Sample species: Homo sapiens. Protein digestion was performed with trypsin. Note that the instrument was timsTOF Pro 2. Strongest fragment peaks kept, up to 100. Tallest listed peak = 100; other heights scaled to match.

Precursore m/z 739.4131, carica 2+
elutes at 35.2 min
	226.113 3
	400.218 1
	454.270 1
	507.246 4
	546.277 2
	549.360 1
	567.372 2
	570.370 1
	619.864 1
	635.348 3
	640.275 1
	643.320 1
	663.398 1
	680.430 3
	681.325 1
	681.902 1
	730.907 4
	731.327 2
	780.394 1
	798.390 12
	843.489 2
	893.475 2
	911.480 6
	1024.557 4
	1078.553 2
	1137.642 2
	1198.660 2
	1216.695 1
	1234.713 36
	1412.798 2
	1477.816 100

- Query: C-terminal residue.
  Lysine, written K.

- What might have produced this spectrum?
  DKPLIIYKN(+0.98)GTSK
Estimated confidence: probable, 90%
Alternatives: nothing close

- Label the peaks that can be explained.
  454.270 (b(4)+), 507.246 (y(5)+), 635.348 (y(6)+), 663.398 (b(6)-NH3+), 680.430 (b(6)+), 681.902 (y(12)++), 730.907 (precursor-NH3++), 780.394 (y(7)-H2O+), 798.390 (y(7)+), 843.489 (b(7)+), 893.475 (y(8)-H2O+), 911.480 (y(8)+), 1024.557 (y(9)+), 1137.642 (y(10)+), 1216.695 (y(11)-H2O+), 1234.713 (y(11)+), 1477.816 (precursor+)

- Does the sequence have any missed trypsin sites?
  1 (after K8).